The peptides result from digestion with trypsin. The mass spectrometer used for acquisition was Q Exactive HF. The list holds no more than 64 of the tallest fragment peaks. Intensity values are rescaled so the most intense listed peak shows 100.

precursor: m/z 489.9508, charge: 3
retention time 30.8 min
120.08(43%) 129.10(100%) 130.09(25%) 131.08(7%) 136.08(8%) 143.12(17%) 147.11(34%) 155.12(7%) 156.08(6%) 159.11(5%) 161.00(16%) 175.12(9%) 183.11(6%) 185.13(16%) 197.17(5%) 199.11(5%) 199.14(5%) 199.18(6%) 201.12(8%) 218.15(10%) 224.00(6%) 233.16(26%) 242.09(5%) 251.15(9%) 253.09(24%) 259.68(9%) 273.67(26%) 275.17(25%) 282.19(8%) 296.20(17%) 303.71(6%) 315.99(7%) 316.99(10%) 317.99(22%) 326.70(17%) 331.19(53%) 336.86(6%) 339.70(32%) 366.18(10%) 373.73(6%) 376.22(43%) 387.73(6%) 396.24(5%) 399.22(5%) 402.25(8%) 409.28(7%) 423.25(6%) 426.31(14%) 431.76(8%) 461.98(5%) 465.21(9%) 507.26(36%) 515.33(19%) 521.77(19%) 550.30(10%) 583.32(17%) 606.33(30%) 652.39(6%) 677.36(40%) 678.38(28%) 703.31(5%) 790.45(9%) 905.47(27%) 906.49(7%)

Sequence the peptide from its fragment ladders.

Precursor m/z 489.9508 at 3+ works out to 1466.831 Da neutral mass.

The y series goes from the C-terminus, and its starting value is water plus a proton (19.018):
y1 147.11: +128.09 = K
y2 218.15: +71.04 = A
y3 275.17: +57.02 = G
y4 376.22: +101.05 = T
y5 507.26: +131.04 = M
y6 606.33: +99.07 = V
y7 677.36: +71.03 = A
y8 790.45: +113.09 = L/I
y9 905.47: +115.02 = D
From the last y ion up to MH+: 562.37 = a gap, left open

The steps fix {562.37}DLAVMTGAK, where a mass stands for residues that they leave open. Any L could be I.

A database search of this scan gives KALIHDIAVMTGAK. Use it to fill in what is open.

- KALIH: calculated 562.359, observed 562.37
Total: 1466.828 Da calculated, 1466.831 Da from the precursor.

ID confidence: confident, 99%
Annotated peaks:
129.10,y1-H2O
331.19,b6-NH3++
376.22,y4
677.36,y7
507.26,y5
147.11,y1
339.70,b6++
606.33,y6
905.47,y9
273.67,b5-NH3++
130.09,y1-NH3
275.17,y3
253.09,int HD
521.77,y10++
296.20,b3-NH3
185.13,int AL
426.31,b4
366.18,int IHD
218.15,y2
790.45,y8
251.15,int IH
201.12,y2-NH3
431.76,b8++
282.19,b5++
409.28,b4-NH3
183.11,b2-NH3
387.73,b7-NH3++
423.25,b8-NH3++
399.22,int DIAV
396.24,b7++